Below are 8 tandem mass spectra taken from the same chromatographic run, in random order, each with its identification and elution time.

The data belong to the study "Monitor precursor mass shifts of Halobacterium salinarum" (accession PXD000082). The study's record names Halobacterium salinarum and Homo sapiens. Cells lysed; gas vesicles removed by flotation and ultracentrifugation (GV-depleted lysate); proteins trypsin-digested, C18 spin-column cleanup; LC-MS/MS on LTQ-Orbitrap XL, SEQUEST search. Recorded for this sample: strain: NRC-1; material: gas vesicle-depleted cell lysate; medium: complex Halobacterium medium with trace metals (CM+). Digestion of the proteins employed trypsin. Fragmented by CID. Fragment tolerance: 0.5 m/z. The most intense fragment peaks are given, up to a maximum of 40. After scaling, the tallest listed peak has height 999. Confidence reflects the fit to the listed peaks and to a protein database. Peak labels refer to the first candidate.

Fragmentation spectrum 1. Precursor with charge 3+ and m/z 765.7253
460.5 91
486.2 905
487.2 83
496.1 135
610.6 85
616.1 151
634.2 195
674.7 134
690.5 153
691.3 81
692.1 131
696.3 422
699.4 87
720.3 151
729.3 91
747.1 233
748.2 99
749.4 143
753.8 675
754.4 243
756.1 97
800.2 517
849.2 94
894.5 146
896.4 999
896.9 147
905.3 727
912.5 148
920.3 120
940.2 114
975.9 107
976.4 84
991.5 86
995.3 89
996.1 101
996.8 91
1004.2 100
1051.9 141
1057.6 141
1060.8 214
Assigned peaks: y4 = 486.2, y4 13C = 487.2, b10^2 = 496.1, b12^2 = 610.6, y6 = 696.3, b7 = 720.3, b15^2 = 800.2, b8 or b16^2 = 849.2, y16^2 or y8-H2O = 894.5, b17-H2O^2 = 896.4, b17^2 = 905.3, y8 = 912.5, b9 = 920.3, b10 = 991.5, b19-H2O^2 = 995.3, b20^2 = 1060.8
Match: HAVEALVEAANDYDTPLPTLR
Estimated confidence: 99%
Recorded at 36.8 min

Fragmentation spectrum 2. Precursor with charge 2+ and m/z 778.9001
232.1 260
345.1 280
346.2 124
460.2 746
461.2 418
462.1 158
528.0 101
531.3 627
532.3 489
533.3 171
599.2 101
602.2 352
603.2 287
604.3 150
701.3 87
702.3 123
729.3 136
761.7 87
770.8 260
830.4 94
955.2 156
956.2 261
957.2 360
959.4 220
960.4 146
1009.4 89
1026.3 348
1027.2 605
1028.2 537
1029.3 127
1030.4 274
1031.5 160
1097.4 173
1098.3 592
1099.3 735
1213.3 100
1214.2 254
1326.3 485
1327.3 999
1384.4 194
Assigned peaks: y2 = 232.1, y3 = 345.1, y4 = 460.2, y5 = 531.3, b6 = 599.2, y6 = 602.2, y7 = 701.3, b10-NH3 = 1009.4, b10 = 1026.3, b11 = 1097.4
Match: DIDALAEQVAADLGR
Estimated confidence: 99%
Recorded at 52.1 min

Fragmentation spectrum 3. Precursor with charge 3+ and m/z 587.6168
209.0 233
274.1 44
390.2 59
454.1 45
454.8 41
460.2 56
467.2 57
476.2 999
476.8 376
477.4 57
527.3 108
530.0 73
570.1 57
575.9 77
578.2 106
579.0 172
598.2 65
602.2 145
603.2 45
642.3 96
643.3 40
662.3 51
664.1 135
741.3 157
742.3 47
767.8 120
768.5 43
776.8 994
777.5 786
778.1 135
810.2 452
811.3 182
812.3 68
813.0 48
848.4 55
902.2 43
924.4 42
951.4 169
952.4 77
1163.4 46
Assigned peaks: b2 = 209.0, y3 = 390.2, b8^2 = 454.1, y8-H2O^2 = 467.2, y8^2 = 476.2, y4 = 527.3, b5 = 598.2, y5 = 642.3, y5 13C = 643.3, y11^2 = 664.1, y6 = 741.3, y6 13C = 742.3, y13-H2O^2 = 767.8, y13^2 = 776.8, b7 = 810.2, b7 13C = 811.3, y8 = 951.4, y8 13C = 952.4, y10 = 1163.4
Match: HAPEYPDPIVDHSQR
Estimated confidence: 99%
Recorded at 17.3 min

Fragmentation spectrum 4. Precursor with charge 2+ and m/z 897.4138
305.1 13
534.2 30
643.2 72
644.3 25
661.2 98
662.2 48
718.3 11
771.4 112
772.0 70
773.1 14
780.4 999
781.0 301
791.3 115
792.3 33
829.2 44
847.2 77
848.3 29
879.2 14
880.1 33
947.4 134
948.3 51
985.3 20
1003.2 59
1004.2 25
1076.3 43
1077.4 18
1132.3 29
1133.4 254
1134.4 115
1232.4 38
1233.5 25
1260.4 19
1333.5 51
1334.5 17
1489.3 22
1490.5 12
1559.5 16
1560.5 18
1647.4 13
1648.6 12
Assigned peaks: y3 = 305.1, b6-H2O = 643.2, b6 = 661.2, b7 = 718.3, y15-H2O^2 = 771.4, y15^2 = 780.4, y7 = 791.3, y7 13C = 792.3, b8-H2O = 829.2, b8 = 847.2, b8 13C = 848.3, y9 = 947.4, y9 13C = 948.3, b10-H2O = 985.3, b10 = 1003.2, b10 13C = 1004.2, y10 = 1076.3, y10 13C = 1077.4, b11 = 1132.3, y11 = 1133.4, y11 13C = 1134.4, b12 = 1260.4, y13 = 1333.5, y13 13C = 1334.5, b14 = 1489.3, b14 13C = 1490.5
Match: AYPETVGEGVEQNDSAK
Estimated confidence: 99%
Recorded at 17.3 min

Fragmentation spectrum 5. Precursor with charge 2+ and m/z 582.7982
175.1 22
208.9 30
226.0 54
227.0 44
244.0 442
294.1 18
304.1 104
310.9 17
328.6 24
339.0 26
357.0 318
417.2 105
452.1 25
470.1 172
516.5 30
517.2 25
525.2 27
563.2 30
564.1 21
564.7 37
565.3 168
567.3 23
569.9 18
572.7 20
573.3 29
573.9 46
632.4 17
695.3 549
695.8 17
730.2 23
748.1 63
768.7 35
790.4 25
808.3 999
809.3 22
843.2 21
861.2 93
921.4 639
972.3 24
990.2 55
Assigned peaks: y1 = 175.1, b2-H2O = 226.0, b2 = 244.0, y2 = 304.1, b3-H2O = 339.0, b3 = 357.0, y3 = 417.2, b4 = 470.1, y8^2 = 525.2, y4-NH3 = 563.2, b5-H2O = 567.3, precursor-H2O^2 = 573.9, y5 = 695.3, b6-H2O = 730.2, b6 = 748.1, y6-H2O = 790.4, y6 = 808.3, y6 13C = 809.3, b7-H2O = 843.2, b7 = 861.2, y7 = 921.4, b8-H2O = 972.3, b8 = 990.2
Match: DQILDYIER
Estimated confidence: 99%
Recorded at 33.8 min

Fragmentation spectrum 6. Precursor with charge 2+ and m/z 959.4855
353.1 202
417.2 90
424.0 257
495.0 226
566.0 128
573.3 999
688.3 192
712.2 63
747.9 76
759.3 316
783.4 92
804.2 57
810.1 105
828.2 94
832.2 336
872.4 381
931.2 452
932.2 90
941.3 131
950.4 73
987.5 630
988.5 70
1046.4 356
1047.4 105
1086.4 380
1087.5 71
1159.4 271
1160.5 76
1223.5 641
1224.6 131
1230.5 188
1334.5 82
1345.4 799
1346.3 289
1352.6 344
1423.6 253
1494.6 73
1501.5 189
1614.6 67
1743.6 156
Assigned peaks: b3 = 353.1, y3 = 417.2, b4 = 424.0, b5 = 495.0, b6 = 566.0, y5 = 573.3, y6 = 688.3, y13^2 = 712.2, y14^2 = 747.9, y7 = 759.3, y15^2 = 783.4, a8 = 804.2, b8 = 832.2, y8 = 872.4, b9 = 931.2, b9 13C = 932.2, precursor-H2O^2 = 950.4, y9 = 987.5, y9 13C = 988.5, b10 = 1046.4, b10 13C = 1047.4, y10 = 1086.4, y10 13C = 1087.5, b11 = 1159.4, b11 13C = 1160.5, y11 = 1223.5, y11 13C = 1224.6, b12 = 1230.5, y12-H2O = 1334.5, b13 = 1345.4, b13 13C = 1346.3, y12 = 1352.6, y13 = 1423.6, y14 = 1494.6, b15 = 1501.5, b16 = 1614.6, b17 = 1743.6
Match: (-17.03)-QLQAAAEHVDIADGVIER
Estimated confidence: 99%
Recorded at 35.9 min

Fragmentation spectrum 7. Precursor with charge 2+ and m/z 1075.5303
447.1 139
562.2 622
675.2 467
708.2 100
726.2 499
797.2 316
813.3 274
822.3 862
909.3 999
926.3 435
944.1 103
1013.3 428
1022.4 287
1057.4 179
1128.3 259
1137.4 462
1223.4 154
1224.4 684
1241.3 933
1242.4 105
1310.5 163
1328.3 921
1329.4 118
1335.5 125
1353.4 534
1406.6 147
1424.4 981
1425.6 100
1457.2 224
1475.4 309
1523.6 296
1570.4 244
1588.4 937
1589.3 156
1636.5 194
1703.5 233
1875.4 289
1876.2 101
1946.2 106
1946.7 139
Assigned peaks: y5 = 447.1, y6 = 562.2, y7 = 675.2, b7-H2O = 708.2, b7 = 726.2, b8 = 797.2, y8 = 822.3, y9 = 909.3, b9 = 926.3, b10 = 1013.3, y10 = 1022.4, b11 = 1128.3, y11 = 1137.4, b12-H2O = 1223.4, y12 = 1224.4, b12 = 1241.3, b12 13C = 1242.4, b13-H2O = 1310.5, b13 = 1328.3, b13 13C = 1329.4, y13-H2O = 1335.5, y13 = 1353.4, y14 = 1424.4, b14 = 1475.4, y15 = 1523.6, b15-H2O = 1570.4, b15 = 1588.4, b15 13C = 1589.3, y16 = 1636.5, b16 = 1703.5, b19 = 1946.7
Match: GLEDVLVAESDLSFIDGDAGK
Estimated confidence: 99%
Recorded at 50.7 min

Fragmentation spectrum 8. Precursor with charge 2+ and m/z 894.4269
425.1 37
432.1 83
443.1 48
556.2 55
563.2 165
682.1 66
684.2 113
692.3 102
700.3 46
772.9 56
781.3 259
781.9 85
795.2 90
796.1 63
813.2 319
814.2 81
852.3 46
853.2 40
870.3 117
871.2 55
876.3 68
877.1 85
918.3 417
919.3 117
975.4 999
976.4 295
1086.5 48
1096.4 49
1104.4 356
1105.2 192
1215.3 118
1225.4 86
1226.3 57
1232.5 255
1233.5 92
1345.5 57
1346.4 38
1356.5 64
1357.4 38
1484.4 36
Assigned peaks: b4-H2O = 425.1, y3 = 432.1, b4 = 443.1, b5 = 556.2, y4 = 563.2, b6 = 684.2, y5 = 692.3, y13^2 = 781.3, b7-H2O = 795.2, b7 = 813.2, b7 13C = 814.2, b8-H2O = 852.3, b8 = 870.3, b8 13C = 871.2, y7 = 918.3, y7 13C = 919.3, y8 = 975.4, y8 13C = 976.4, y9-H2O = 1086.5, b10 = 1096.4, y9 = 1104.4, y9 13C = 1105.2, y10-NH3 = 1215.3, b11 = 1225.4, b11 13C = 1226.3, y10 = 1232.5, y10 13C = 1233.5, y11 = 1345.5, y11 13C = 1346.4, b12 = 1356.5, b12 13C = 1357.4, b13 = 1484.4
Match: LISELQEGPEEMQER
Estimated confidence: 99%
Recorded at 26.1 min